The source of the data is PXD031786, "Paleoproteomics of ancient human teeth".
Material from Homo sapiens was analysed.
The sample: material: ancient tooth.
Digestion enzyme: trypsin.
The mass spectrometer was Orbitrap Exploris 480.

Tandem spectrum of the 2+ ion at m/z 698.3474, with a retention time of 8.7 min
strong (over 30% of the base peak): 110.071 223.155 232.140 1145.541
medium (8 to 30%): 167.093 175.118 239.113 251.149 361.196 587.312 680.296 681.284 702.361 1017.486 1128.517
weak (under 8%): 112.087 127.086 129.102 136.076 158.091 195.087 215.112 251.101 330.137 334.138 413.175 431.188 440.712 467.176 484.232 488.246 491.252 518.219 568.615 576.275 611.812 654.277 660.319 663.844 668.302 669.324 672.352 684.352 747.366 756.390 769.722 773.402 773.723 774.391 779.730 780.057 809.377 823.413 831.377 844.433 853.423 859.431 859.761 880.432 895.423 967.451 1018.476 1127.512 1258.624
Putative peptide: HIQK[Carboxymethyl]EDVPSER (confidence 75%)
Fragment matches:
y1: 175.118
y4: 488.246
y5: 587.312
y7: 831.377
y8: 1017.486
y9: 1145.541
y10: 1258.624
b2: 251.149
b6: 809.377
y1-NH3: 158.091
y9-NH3: 1128.517
b3-H2O: 361.196
a2: 223.155
H immonium: 110.071
R-NH3 immonium: 112.087